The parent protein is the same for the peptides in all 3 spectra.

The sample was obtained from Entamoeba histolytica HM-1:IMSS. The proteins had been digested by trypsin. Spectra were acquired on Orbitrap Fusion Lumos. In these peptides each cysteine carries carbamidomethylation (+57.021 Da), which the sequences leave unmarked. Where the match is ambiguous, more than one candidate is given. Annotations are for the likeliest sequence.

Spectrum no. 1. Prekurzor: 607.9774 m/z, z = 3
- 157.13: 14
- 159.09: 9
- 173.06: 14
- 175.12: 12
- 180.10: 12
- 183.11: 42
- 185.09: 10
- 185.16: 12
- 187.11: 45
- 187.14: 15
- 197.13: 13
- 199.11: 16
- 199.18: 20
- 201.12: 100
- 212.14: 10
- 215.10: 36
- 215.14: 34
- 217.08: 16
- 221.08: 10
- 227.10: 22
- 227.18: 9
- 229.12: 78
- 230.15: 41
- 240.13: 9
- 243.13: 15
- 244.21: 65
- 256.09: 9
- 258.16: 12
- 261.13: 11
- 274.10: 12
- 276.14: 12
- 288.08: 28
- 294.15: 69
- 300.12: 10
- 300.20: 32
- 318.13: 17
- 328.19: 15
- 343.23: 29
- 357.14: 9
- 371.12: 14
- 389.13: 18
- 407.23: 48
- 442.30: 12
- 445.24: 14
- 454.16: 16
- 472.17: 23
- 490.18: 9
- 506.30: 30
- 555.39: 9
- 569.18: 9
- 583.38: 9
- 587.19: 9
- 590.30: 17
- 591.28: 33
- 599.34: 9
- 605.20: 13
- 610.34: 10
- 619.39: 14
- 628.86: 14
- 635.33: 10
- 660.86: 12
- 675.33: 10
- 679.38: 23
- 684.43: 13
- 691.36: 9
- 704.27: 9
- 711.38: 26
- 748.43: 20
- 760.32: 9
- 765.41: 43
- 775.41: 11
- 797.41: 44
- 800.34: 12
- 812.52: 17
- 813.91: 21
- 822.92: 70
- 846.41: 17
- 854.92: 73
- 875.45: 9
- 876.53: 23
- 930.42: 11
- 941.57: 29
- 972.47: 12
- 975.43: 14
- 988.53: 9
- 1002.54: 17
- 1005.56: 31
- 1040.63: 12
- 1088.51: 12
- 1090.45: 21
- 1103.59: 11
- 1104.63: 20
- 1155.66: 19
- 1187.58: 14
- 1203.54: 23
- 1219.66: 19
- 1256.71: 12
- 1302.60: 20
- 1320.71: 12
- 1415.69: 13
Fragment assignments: 294.15 y2 +M(+15.99)K, 407.23 y3 +L, 506.30 y4 +V, 619.39 y5 +I, 748.43 y6 +E, 876.53 y7 +K, 1005.56 y8 +E, 1104.63 y9 +V, 1219.66 y10 +D, 610.34 y10++, 1320.71 y11 +T, 660.86 y11++, 711.38 y12++ +T, 797.41 y14++ +GD, 854.92 y15++ +D, 229.12 b2 +ID, 1203.54 b11, 1415.69 b13 +IV, 230.15 y2-CH4SO, 276.14 y2-H2O, 343.23 y3-CH4SO, 442.30 y4-CH4SO, 555.39 y5-CH4SO, 684.43 y6-CH4SO, 812.52 y7-CH4SO, 941.57 y8-CH4SO, 988.53 y8-NH3, 1040.63 y9-CH4SO, 1155.66 y10-CH4SO, 1256.71 y11-CH4SO, 628.86 y11-CH4SO++, 679.38 y12-CH4SO++, 765.41 y14-CH4SO++, 822.92 y15-CH4SO++, 846.41 y15-NH3++, 201.12 a2, 256.09 int GDT-H2O, 274.10 int GDT, 288.08 int DGD, 300.12 int DTT-H2O, 318.13 int DTT, 389.13 int DGDT
Sequences that fit:
* IDGDTTDVEKEIVLM(+15.99)K (0.99)

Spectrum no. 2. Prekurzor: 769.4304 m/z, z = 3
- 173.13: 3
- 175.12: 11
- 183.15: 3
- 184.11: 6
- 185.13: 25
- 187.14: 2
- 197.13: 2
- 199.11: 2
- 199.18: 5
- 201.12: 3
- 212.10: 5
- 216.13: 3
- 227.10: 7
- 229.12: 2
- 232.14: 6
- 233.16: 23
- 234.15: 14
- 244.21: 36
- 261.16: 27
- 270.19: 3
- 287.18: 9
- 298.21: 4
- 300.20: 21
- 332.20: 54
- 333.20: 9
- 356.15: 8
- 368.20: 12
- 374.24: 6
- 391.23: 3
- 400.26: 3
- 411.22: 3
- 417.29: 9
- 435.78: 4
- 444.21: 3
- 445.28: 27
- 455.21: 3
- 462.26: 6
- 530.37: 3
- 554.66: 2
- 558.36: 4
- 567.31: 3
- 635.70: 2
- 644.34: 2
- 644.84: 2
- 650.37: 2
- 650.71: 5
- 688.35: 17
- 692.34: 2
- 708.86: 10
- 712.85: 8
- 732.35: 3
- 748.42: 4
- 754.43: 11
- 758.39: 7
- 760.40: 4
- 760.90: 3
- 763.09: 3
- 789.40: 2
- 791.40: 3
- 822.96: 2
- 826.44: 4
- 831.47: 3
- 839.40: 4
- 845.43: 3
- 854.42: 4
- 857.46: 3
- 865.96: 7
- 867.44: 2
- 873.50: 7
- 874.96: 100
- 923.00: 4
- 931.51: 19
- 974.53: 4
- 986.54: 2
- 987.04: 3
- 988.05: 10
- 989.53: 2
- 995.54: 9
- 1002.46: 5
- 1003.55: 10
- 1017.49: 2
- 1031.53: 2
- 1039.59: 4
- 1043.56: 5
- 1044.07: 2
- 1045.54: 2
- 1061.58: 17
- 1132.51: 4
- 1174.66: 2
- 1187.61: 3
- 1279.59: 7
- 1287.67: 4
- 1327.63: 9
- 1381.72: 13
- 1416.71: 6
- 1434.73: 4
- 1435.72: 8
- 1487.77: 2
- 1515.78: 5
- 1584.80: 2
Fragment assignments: 234.15 y2 +SK, 462.26 y4 +EV, 688.35 y6 +PE, 789.40 y7 +T, 1187.61 y11, 1381.72 y13 +PP, 826.44 y15++ +NR, 874.96 y16++ +P, 931.51 y17++ +I, 988.05 y18++ +L, 1061.58 y19++ +F, 185.13 b2 +AI, 332.20 b3 +F, 445.28 b4 +L, 558.36 b5 +I, 216.13 y2-H2O, 760.40 y14-H2O++, 760.90 y14-NH3++, 865.96 y16-H2O++, 923.00 y17-NH3++, 417.29 a4, 530.37 a5, 173.13 int LS-CO, 184.11 int PN-CO, 199.11 int PT, 201.12 int LS, 212.10 int PN, 227.10 int PE, 229.12 int EV, 233.16 int IF-CO, 261.16 int IF, 356.15 int PEE, 368.20 int PNR, 374.24 int IFL, 455.21 int PEEV
Sequences that fit:
* AIFLIPNRPPPTLSTPEEVSK (0.99)

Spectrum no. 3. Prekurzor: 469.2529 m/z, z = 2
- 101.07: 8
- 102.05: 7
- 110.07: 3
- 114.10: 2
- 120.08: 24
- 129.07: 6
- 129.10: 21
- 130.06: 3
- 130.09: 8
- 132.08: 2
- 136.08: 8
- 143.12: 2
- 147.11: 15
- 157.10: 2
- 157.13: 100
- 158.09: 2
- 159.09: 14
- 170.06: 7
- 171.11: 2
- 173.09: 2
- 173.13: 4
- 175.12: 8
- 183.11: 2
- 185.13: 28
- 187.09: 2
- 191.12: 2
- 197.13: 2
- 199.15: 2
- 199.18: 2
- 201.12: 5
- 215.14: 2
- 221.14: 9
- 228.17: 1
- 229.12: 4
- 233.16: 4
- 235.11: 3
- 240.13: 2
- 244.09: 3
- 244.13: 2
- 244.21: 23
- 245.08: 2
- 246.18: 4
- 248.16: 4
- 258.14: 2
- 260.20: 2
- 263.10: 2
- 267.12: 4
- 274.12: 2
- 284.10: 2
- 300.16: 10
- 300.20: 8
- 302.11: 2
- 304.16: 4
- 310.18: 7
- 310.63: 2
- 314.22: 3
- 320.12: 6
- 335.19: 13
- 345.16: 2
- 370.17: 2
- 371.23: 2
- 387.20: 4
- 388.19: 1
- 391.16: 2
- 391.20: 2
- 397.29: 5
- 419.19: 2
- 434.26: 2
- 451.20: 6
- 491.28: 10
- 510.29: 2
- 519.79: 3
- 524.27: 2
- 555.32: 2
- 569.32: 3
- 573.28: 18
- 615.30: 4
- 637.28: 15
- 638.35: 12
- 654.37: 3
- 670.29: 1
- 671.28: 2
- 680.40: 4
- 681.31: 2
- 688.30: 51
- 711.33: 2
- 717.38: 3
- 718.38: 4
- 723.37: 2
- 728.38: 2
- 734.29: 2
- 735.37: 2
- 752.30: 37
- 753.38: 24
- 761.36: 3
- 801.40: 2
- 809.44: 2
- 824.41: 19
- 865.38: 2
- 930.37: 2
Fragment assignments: 147.11 y1 +K, 248.16 y2 +T, 335.19 y3 +S, 434.26 y4 +V, 491.28 y5 +G, 638.35 y6 +F, 753.38 y7 +D, 824.41 y8 +A, 185.13 b2 +LA, 300.16 b3 +D, 129.10 y1-H2O, 130.09 y1-NH3, 735.37 y7-H2O, 157.13 a2, 244.13 int GVS, 320.12 int DFG, 391.16 int ADFG, 391.20 int FGVS, 419.19 int DFGV, 120.08 imm. F
Sequences that fit:
* LADFGVSTK (0.99)
Probably co-isolated: ALDWM(+15.99)ER [z=2] - 175.12 y1, 304.16 y2, 451.20 y3, 637.28 y4, 752.30 y5, 865.38 y6

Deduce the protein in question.
non-specific serine/threonine protein kinase (EHI_156670, C4MB14).

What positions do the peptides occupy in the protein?
IDGDTTDVEKEIVLMK (58-73), LADFGVSTK (160-168), AIFLIPNRPPPTLSTPEEVSK (227-247).

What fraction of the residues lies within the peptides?
Residues covered: 46; residues in the protein: 354; coverage: 13%.